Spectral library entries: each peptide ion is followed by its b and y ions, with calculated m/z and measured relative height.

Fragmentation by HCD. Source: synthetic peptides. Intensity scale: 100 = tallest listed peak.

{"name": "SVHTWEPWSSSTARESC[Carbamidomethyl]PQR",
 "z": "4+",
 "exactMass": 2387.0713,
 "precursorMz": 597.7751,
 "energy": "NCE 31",
 "productMz": [175.1190, 187.1077, 306.1505, 324.1666, 370.6718, 400.2303, 419.1981, 425.2143, 466.7220, 502.2405, 512.2378, 538.2549, 550.2547, 552.7643, 555.7538, 581.2692, 593.2689, 596.2804, 611.2936, 639.7964, 647.2930, 683.3124, 740.3362, 776.3356, 776.3521, 806.8788, 824.8785, 837.3890, 982.4394, 1023.4683],
 "I": [4, 1, 2, 5, 1, 3, 7, 7, 1, 3, 3, 2, 16, 8, 2, 1, 6, 19, 7, 36, 2, 100, 21, 18, 18, 2, 12, 6, 1, 1],
 "annotation": ["y1", "b2", "b5++", "b3", "b6++", "y3", "b7++", "b4", "y7++", "y8++", "b8++", "b14+++", "y14+++", "y9++", "b9++", "b15+++", "y15+++", "y10++", "b5", "y11++", "y5", "y12++", "b6", "y6", "y13++", "b14++", "y14++", "b7", "y16++", "b8"]}

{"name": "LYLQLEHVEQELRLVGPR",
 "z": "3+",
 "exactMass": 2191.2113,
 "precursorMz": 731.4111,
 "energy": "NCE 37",
 "productMz": [175.1190, 271.1765, 277.1547, 329.1932, 405.7690, 534.3196, 541.3456, 598.8409, 648.3751, 716.9046, 781.4259, 837.9680, 901.9972, 939.5734, 958.5392],
 "I": [30, 19, 80, 20, 28, 18, 13, 19, 32, 81, 65, 100, 42, 27, 77],
 "annotation": ["y1", "y5++", "b2", "y3", "y7++", "y9++", "y5", "y10++", "y11++", "y12++", "y13++", "y14++", "y15++", "y8", "y16++"]}

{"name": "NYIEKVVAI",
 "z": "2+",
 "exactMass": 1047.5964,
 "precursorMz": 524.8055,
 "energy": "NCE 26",
 "productMz": [132.1019, 203.1390, 278.1135, 302.2074, 386.2524, 391.1976, 401.2758, 459.2582, 467.7840, 520.2402, 529.3708, 648.3351, 658.4134, 747.4036, 771.4974, 846.4720, 917.5091, 934.5608],
 "I": [46, 49, 58, 4, 3, 27, 2, 2, 4, 6, 12, 3, 56, 25, 100, 36, 28, 3],
 "annotation": ["y1", "y2", "b2", "y3", "y7++", "b3", "y4", "b8++", "y8++", "b4", "y5", "b5", "y6", "b6", "y7", "b7", "b8", "y8"]}

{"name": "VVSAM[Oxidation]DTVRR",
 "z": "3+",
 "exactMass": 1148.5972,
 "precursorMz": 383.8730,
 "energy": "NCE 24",
 "productMz": [175.1190, 199.1441, 266.1717, 323.6852, 397.2029, 432.7214, 476.2375, 525.7717, 531.3362, 646.3631],
 "I": [2, 8, 4, 1, 1, 3, 100, 26, 1, 1],
 "annotation": ["y1", "b2", "y4++", "y5++", "y6++", "y7++", "y8++", "y9++", "y4", "y5"]}

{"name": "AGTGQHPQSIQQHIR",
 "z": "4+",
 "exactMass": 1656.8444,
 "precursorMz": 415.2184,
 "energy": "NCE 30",
 "productMz": [129.0659, 175.1190, 213.1346, 287.1350, 288.2030, 369.5403, 397.7352, 425.2619, 441.2512, 476.9200, 510.6026, 529.6097, 553.3205, 553.8069, 622.3364, 681.3791, 714.8763, 881.4952],
 "I": [24, 29, 10, 10, 21, 89, 7, 40, 11, 76, 78, 60, 47, 100, 27, 55, 41, 12],
 "annotation": ["b2", "y1", "y3++", "b4", "y2", "y9+++", "y6++", "y3", "y7++", "y12+++", "y13+++", "y14+++", "y4", "y9++", "y10++", "y5", "y12++", "y7"]}

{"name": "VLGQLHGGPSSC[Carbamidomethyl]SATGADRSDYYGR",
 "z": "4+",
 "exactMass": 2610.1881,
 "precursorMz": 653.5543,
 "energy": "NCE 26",
 "productMz": [175.1190, 213.1598, 270.1812, 398.2398, 420.8583, 458.7172, 473.7589, 516.2307, 526.8915, 551.7493, 555.9022, 558.2671, 580.2599, 617.2639, 630.7838, 640.8062, 648.3828, 666.3024, 676.3248, 700.9645, 709.8184, 726.8486, 738.6591, 739.6711, 762.4257, 781.3453, 789.8337, 800.3525, 833.3497, 838.0472, 876.8657, 925.3922, 946.5105, 953.9028, 982.4136, 1033.5425, 1050.9430, 1193.5731],
 "I": [1, 13, 1, 1, 1, 3, 1, 2, 2, 1, 1, 3, 11, 4, 20, 1, 1, 13, 1, 10, 29, 1, 5, 1, 3, 1, 11, 100, 8, 30, 2, 2, 2, 3, 8, 1, 3, 1],
 "annotation": ["y1", "b2", "b3", "b4", "y11+++", "y7++", "b10++", "y8++", "y14+++", "y9++", "y15+++", "y4", "y10++", "y17+++", "y11++", "b13++", "b6", "y12++", "b14++", "y20+++", "y13++", "b15++", "y21+++", "b22+++", "b8", "y22+++", "y14++", "y23+++", "y15++", "y24+++", "y16++", "y17++", "b10", "y18++", "y19++", "b11", "y20++", "b12"]}

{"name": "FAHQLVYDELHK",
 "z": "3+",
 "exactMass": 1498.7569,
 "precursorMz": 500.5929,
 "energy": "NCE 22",
 "productMz": [147.1128, 199.1315, 219.1128, 242.6188, 263.6528, 284.1717, 299.1608, 321.1663, 348.6950, 356.1717, 397.2558, 402.6980, 430.2267, 452.2322, 484.2303, 487.7402, 508.7742, 526.2984, 552.2615, 572.8035, 597.3143, 608.8035, 641.3253, 641.3329, 676.8515, 677.3329, 696.3828, 804.3887, 859.4461, 903.4570, 974.4730, 1016.5411, 1103.5156, 1144.5997, 1216.5997],
 "I": [9, 1, 12, 1, 6, 8, 16, 9, 27, 9, 8, 63, 5, 11, 10, 8, 4, 16, 2, 8, 61, 1, 100, 100, 14, 18, 46, 92, 2, 5, 2, 1, 2, 1, 2],
 "annotation": ["y1", "y3++", "b2", "b4++", "y4++", "y2", "b5++", "y5++", "b6++", "b3", "y3", "y6++", "b7++", "y7++", "b4", "b8++", "y8++", "y4", "b9++", "y9++", "b5", "b10++", "y5", "y10++", "y11++", "b11++", "b6", "y6", "b7", "y7", "b8", "y8", "b9", "y9", "b10"]}

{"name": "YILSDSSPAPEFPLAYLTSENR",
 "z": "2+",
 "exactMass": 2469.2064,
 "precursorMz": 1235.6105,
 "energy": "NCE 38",
 "productMz": [175.1190, 277.1547, 289.1619, 390.2387, 418.2045, 477.2708, 505.2365, 592.2977, 606.2842, 719.3682, 720.3619, 882.4316, 953.4687, 1066.5527, 1163.6055, 1310.6740, 1439.7166, 1536.7693, 1607.8064, 1704.8591, 1791.8912, 1878.9232],
 "I": [19, 99, 43, 14, 10, 6, 23, 6, 37, 31, 9, 37, 28, 8, 100, 43, 7, 91, 11, 67, 9, 7],
 "annotation": ["y1", "b2", "y2", "b3", "y3", "b4", "y4", "b5", "y5", "y6", "y12++", "y7", "y8", "y9", "y10", "y11", "y12", "y13", "y14", "y15", "y16", "y17"]}

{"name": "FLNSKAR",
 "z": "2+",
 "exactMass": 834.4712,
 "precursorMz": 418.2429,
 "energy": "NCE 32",
 "productMz": [175.1190, 246.1561, 261.1598, 288.1666, 344.7086, 374.2510, 375.2027, 461.2831, 575.3260, 688.4100],
 "I": [19, 5, 13, 11, 13, 8, 1, 24, 100, 21],
 "annotation": ["y1", "y2", "b2", "y5++", "y6++", "y3", "b3", "y4", "y5", "y6"]}

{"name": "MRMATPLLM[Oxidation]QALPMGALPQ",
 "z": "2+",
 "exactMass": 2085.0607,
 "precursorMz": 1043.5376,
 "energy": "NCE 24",
 "productMz": [147.0764, 244.1292, 288.1489, 357.2133, 419.1894, 428.2504, 485.2718, 490.2265, 591.2742, 595.2982, 630.8167, 687.3588, 713.3651, 735.8851, 801.4053, 801.4109, 826.4492, 829.9161, 865.4346, 897.4863, 914.4951, 921.9767, 970.5031, 1025.5448, 1061.5304, 1172.5802, 1189.5890, 1260.6261, 1373.7102, 1495.8011, 1596.8488, 1601.8035, 1658.8250, 1729.8621, 1798.9264, 1842.9460],
 "I": [4, 100, 1, 9, 1, 1, 1, 2, 9, 1, 3, 3, 28, 1, 3, 3, 3, 3, 27, 1, 4, 38, 3, 1, 3, 2, 1, 4, 37, 3, 1, 4, 1, 6, 1, 41],
 "annotation": ["y1", "y2", "b2", "y3", "b3", "y4", "y5", "b4", "b5", "b10++", "b11++", "b12++", "y7", "b13++", "b14++", "b7", "y8", "b15++", "b16++", "y9", "b8", "b17++", "b18++", "y10", "b9", "y11", "b10", "b11", "b12", "y14", "y15", "b14", "b15", "b16", "y17", "b17"]}

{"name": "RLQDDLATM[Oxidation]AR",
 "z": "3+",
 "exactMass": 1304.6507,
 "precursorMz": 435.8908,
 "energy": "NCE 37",
 "productMz": [175.1190, 199.6292, 246.1561, 247.6232, 270.1924, 393.1915, 398.2510, 494.2391, 513.2780, 565.2762, 566.2768, 628.3049, 678.3604, 741.3890, 812.4261],
 "I": [12, 1, 10, 2, 16, 6, 13, 19, 22, 17, 3, 100, 1, 11, 1],
 "annotation": ["y1", "b3++", "y2", "y4++", "b2", "y3", "b3", "y4", "b4", "y5", "b10++", "b5", "y6", "b6", "b7"]}

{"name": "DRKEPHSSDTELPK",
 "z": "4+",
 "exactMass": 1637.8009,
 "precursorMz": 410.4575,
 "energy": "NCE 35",
 "productMz": [122.5864, 147.1128, 179.1284, 244.1656, 265.1401, 272.1353, 294.1736, 351.4967, 357.2496, 382.1959, 385.1793, 395.2031, 400.2303, 425.7119, 469.2279, 486.2922, 526.7414, 529.2729, 577.2653, 587.3399, 641.7866, 763.3846, 850.4166],
 "I": [3, 28, 2, 100, 2, 3, 1, 5, 25, 22, 1, 1, 4, 12, 16, 8, 50, 16, 20, 2, 17, 6, 1],
 "annotation": ["y2++", "y1", "y3++", "y2", "b4++", "b2", "y5++", "b9+++", "y3", "b6++", "b10+++", "y7++", "b3", "b7++", "b8++", "y4", "b9++", "b4", "b10++", "y5", "b11++", "b6", "b7"]}

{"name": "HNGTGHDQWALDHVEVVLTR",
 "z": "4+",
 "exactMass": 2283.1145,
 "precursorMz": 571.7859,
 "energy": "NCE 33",
 "productMz": [175.1190, 252.1091, 276.1666, 302.6330, 360.1464, 389.2507, 410.1783, 424.1757, 467.1997, 476.7823, 488.3191, 490.5483, 517.2154, 523.5712, 534.2958, 552.7339, 566.5853, 587.3875, 590.8379, 604.2586, 606.6479, 609.2759, 626.3564, 666.7894, 678.3448, 716.4301, 719.2856, 783.4254, 815.4985, 840.9388, 847.3442, 952.5574, 1067.5844, 1180.6685, 1251.7056, 1332.5715],
 "I": [19, 19, 5, 12, 26, 15, 8, 18, 15, 13, 29, 20, 12, 2, 15, 24, 9, 43, 7, 4, 2, 6, 13, 50, 6, 100, 7, 2, 35, 8, 6, 7, 9, 3, 2, 5],
 "annotation": ["y1", "b2", "y2", "b6++", "b7++", "y3", "b4", "b8++", "b5", "y8++", "y4", "b13+++", "b9++", "b14+++", "y9++", "b10++", "b15+++", "y5", "y10++", "b6", "y15+++", "b11++", "y11++", "b12++", "y18+++", "y6", "b7", "y13++", "y7", "y14++", "b8", "y8", "y9", "y10", "y11", "b12"]}

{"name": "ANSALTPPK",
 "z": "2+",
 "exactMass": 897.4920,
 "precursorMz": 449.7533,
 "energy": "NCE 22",
 "productMz": [147.1128, 186.0873, 244.1656, 273.1194, 341.2183, 344.1565, 357.2133, 414.2347, 442.2660, 457.2405, 555.3501, 558.2882, 626.3872, 713.4192, 827.4622],
 "I": [9, 67, 12, 18, 100, 8, 10, 10, 39, 8, 47, 12, 28, 92, 7],
 "annotation": ["y1", "b2", "y2", "b3", "y3", "b4", "y7++", "y8++", "y4", "b5", "y5", "b6", "y6", "y7", "y8"]}